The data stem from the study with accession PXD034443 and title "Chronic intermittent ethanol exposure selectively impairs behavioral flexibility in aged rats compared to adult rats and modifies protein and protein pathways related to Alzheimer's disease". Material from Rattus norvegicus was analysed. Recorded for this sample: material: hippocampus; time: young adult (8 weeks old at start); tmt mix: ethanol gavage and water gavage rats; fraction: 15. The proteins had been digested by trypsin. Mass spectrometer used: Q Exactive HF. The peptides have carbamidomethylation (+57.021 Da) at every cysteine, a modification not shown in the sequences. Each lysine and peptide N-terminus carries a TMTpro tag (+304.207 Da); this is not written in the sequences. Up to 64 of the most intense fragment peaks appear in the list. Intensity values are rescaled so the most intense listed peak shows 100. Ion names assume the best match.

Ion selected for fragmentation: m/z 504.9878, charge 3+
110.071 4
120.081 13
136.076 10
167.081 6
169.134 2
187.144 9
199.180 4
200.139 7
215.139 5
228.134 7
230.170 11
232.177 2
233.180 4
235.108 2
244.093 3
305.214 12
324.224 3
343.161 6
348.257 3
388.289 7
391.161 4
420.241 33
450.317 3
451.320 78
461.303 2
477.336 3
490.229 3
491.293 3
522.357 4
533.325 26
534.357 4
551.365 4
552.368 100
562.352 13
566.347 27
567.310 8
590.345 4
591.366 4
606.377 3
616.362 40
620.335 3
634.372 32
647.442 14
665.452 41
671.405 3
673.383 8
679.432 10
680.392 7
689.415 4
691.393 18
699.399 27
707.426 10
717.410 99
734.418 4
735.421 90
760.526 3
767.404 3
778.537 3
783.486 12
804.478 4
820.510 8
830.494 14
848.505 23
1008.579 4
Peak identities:
| m/z | ion |
|---|---|
| 187.14 | internal LT-CO |
| 215.14 | internal LT |
| 305.21 | tag ion |
| 324.22 | y3-H2O^2 |
| 420.24 | b1 |
| 451.32 | y1 |
| 533.33 | b2 |
| 534.36 | y2-H2O |
| 552.37 | y2 |
| 606.38 | a3 |
| 616.36 | b3-H2O |
| 634.37 | b3 |
| 647.44 | y3-H2O |
| 665.45 | y3 |
| 707.43 | a4 |
| 717.41 | b4-H2O |
| 735.42 | b4 |
| 760.53 | y4-H2O |
| 778.54 | y4 |
| 820.51 | a5 |
| 830.49 | b5-H2O |
| 848.51 | b5 |
Rank 1: DLTTILTK (firm, 99%)
Molecular formula: C56[13C]14H123N11[15N]4O20
Monoisotopic mass: 1511.9420 Da
Error: -0.3 ppm
Share of listed intensity explained: 70%
Bonds covered: 7 of 7
Precursor neutral mass: 1511.942 Da
Stretches of unproven order: none